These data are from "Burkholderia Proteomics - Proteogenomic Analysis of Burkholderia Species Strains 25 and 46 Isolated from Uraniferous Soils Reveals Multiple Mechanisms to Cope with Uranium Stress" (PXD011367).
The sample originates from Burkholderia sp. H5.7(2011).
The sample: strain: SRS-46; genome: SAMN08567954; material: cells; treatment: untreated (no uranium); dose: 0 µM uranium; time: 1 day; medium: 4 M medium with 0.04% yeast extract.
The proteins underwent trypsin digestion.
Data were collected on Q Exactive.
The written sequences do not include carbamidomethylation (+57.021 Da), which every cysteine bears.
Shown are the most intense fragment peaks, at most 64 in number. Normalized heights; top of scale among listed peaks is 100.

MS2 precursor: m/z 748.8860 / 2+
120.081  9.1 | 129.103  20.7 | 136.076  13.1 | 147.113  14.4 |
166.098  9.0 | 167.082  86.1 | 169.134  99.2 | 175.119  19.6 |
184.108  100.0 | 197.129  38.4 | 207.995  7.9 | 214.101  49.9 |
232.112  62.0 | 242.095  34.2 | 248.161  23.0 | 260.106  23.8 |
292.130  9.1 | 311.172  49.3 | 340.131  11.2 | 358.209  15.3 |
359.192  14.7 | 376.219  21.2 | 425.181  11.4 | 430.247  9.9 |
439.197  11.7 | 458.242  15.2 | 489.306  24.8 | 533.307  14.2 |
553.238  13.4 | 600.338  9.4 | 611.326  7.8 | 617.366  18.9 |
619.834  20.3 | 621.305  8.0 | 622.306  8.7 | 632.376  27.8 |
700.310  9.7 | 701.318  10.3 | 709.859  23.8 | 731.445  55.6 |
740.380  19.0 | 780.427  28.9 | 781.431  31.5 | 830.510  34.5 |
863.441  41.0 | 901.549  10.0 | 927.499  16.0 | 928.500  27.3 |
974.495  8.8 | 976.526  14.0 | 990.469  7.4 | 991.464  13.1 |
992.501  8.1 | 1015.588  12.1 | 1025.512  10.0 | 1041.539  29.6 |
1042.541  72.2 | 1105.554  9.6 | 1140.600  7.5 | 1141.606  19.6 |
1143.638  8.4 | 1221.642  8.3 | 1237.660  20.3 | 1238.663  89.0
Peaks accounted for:
147.113  y_1
248.161  y_2
376.219  y_3
489.306  y_4
617.366  y_5
780.427  y_6
927.499  y_7
1041.539  y_8
1140.600  y_9
1237.660  y_10
260.106  b_2
129.103  y_1-H2O
358.209  y_3-H2O
359.192  y_3-NH3
600.338  y_5-NH3
242.095  b_2-H2O
340.131  b_3-NH3
439.197  b_4-NH3
700.310  b_6-NH3
232.112  a_2
311.172  PVN internal
425.181  NFY internal
458.242  PVNF internal
553.238  NFYQ internal
621.305  PVNFY internal
120.081  Imm-F
136.076  Imm-Y
Best hit: QMPVNFYQIQTK 99%
Modifications: none | Chemical formula: C68H105N17O19S | Calculated monoisotopic mass: 1495.7493 Da | Mass error: +5.4 ppm | Explained intensity: 34% | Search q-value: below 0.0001 | Precursor neutral mass: 1495.757 Da | Order taken from the database: Q1-M2